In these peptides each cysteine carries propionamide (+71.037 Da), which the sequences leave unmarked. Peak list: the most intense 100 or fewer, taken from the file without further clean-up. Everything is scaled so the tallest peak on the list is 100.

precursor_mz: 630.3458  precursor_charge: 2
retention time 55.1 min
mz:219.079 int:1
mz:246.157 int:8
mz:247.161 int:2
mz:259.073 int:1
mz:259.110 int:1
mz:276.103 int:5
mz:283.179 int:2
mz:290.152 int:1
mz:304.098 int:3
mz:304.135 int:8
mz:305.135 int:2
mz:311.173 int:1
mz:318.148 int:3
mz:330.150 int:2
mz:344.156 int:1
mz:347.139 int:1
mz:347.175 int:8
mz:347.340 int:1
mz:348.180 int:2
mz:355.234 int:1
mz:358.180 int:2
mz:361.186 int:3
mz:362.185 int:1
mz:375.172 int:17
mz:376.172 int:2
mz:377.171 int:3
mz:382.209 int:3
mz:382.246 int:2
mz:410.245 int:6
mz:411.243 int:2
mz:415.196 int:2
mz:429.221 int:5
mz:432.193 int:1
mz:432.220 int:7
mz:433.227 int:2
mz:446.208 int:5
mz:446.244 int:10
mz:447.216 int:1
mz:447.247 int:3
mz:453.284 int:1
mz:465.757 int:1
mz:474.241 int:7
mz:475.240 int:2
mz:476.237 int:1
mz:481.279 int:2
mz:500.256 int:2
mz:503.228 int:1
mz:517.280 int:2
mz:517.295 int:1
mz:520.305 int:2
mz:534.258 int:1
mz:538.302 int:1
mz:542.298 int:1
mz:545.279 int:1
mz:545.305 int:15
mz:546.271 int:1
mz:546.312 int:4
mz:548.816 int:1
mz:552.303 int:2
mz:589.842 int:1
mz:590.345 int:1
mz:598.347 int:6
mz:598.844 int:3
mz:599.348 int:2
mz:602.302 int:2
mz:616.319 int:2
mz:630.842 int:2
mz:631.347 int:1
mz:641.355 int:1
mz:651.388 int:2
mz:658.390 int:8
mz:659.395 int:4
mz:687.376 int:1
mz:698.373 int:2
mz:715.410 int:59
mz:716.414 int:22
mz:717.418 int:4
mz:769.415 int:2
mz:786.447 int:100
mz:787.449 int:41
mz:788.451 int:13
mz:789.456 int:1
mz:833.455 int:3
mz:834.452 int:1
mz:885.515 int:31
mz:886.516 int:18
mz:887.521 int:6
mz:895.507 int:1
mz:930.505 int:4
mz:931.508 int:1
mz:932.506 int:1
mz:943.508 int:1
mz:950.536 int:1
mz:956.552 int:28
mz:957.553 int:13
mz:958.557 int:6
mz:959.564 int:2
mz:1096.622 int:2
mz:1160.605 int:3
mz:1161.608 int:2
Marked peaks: y2 +AR = 246.16 | y3 +D = 361.19 | y4 +A = 432.22 | y5 +L = 545.31 | y6 +L = 658.39 | y7 +G = 715.41 | y8 +A = 786.45 | y9 +V = 885.52 | y10 +A = 956.55 | y11^2 +M(+15.99) = 552.30 | y12 +G = 1160.61 | b3 +VGM(+15.99) = 304.14 | b4 +A = 375.17 | b5 +V = 474.24 | b6 +A = 545.28 | b7 +G = 602.30 | y3-NH3 = 344.16 | y4-NH3 = 415.20 | y6-NH3 = 641.36 | y7-NH3 = 698.37 | y8-NH3 = 769.42 | b4-CH4SO = 311.17 | b6-CH4SO = 481.28 | b7-CH4SO = 538.30 | b8-CH4SO = 651.39 | b11-CH4SO = 950.54 | a4 = 347.18 | a5 = 446.24 | a6 = 517.28 | precursor-CH4SO^2 = 598.35 | int(M(+15.99)A) = 219.08 | int(GM(+15.99)A) = 276.10 | int(M(+15.99)AV) = 318.15 | int(AGLL) = 355.23 | y2+i = 247.16 | b3+i = 305.14 | a4+i = 348.18 | b4+i = 376.17 | y4+i = 433.23 | a5+i = 447.25 | b5+i = 475.24 | y5+i = 546.31 | precursor-CH4SO^2+i = 598.84 | precursor-CH4SO^2+2i = 599.35 | y6+i = 659.40 | y7+i = 716.41 | y7+2i = 717.42 | y8+i = 787.45 | y8+2i = 788.45 | y8+3i = 789.46 | y9+i = 886.52 | y9+2i = 887.52 | y10+i = 957.55 | y10+2i = 958.56 | y10+3i = 959.56 | y12+i = 1161.61
ID: VGM(+15.99)AVAGLLADAR - very strong
Modified residues: oxidation on M3; Mass error: +5.3 ppm; Intensity explained: 87%; Bond coverage: 11 of 12; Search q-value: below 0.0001; Protein match: Proteasome subunit alpha type-3 (PSMA3, P25788); Protein's organism: Homo sapiens; Stretches of unproven order: A12-R13

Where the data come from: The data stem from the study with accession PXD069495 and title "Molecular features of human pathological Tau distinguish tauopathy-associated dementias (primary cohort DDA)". Sampled organism(s): Homo sapiens. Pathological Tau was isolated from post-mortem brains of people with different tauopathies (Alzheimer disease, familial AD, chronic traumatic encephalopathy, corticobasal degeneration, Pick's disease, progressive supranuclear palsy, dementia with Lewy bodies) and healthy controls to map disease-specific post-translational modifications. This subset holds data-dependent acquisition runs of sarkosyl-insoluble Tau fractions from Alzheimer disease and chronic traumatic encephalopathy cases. Recorded for this sample: material: cerebral cortex; clinical group: chronic traumatic encephalopathy; extract: sarkosyl-insoluble fraction. Enzymatic digestion was performed using trypsin. Which instrument? timsTOF Pro.